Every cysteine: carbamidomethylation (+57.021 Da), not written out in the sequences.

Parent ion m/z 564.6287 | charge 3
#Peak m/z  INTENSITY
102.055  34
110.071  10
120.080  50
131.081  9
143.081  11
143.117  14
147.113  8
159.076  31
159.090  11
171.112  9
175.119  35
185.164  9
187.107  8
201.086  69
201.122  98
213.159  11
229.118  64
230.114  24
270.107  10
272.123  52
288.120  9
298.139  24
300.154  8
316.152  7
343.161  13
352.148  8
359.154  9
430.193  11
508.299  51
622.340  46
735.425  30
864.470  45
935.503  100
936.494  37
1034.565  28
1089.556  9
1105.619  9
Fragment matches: y8 (935.503), a2 (201.122), AE internal (201.086), b2 (229.118), AAE internal (272.123), y4 (508.299), y5 (622.340), y7 (864.470), y1 (175.119), immonium E (102.055), SA internal (159.076), y6 (735.425), y9 (1034.565), SAA internal (230.114), b3-H2O (298.139), AV-CO internal (143.117), AAEA internal (343.161), AA internal (143.081), ESA-H2O internal (270.107), immonium H (110.071), ESA internal (288.120), SA-CO internal (131.081), AV internal (171.112), y10 (1105.619), ESAA internal (359.154), EAV internal (300.154), b3 (316.152)
Top candidate: VESAAEAVAEINPHVR - 99%
Monoisotopic mass: 1690.8638 Da
Precursor error: +0.2 ppm
Explained intensity: 84%
Bond coverage: 10 of 15
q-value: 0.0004
Measured neutral mass: 1690.864 Da
Order taken from the database: V1-E2, A4-E6, P13-V15

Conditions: Sample conditions: organism: Mycobacterium smegmatis; material: cell lysate immunoprecipitate; treatment: anti-FLAG pull-down; time: 12 h growth. The enzyme used for digestion was trypsin. Instrument = orbitrap; fragmentation = HCD.